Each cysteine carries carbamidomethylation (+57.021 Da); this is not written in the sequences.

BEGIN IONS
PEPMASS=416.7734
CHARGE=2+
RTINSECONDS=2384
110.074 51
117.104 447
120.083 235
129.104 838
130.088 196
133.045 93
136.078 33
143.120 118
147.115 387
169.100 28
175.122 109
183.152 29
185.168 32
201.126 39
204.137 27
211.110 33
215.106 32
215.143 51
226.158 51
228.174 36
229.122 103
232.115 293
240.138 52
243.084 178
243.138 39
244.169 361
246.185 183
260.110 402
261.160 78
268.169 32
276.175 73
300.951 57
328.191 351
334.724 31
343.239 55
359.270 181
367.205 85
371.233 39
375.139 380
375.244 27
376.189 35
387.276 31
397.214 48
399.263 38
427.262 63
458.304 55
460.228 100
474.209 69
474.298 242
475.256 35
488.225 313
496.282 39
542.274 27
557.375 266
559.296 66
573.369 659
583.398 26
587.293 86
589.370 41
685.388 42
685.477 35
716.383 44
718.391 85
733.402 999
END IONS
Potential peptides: {"FKVTLPK": "confident"}
Modifications: none; Cleavages seen: 5 of 6; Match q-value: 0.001; Measured neutral mass: 831.532 Da; Residues the ladder does not order: T4-L5
Ions assigned: y1 = 147.115, y2 = 244.169, y4 = 458.304, y5 = 557.375, y6 = 685.477, y6^2+ = 343.239, b2 = 276.175, b3 = 375.244, y1-18 = 129.104, y1-17 = 130.088, y2-18 = 226.158, y6-17^2+ = 334.724, F immonium = 120.083
Likely co-fragmented peptide: VCVDLVK [z=2] - y2 = 246.185, b2 = 260.110, y3 = 359.270, b4 = 474.209, y4 = 474.298, y5 = 573.369, b5 = 587.293, y6 = 733.402

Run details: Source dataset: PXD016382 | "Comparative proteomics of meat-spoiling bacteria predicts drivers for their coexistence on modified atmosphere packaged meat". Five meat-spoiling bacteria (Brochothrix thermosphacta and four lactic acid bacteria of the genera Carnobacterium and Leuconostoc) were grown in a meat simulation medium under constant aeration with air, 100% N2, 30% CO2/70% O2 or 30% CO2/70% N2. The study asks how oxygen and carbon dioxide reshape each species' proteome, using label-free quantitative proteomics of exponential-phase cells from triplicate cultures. Recorded for this sample: material: bacterial cells; medium: meat simulation medium; time: exponential growth phase. Cleaved with trypsin. Setup: Q Exactive HF-X, HCD.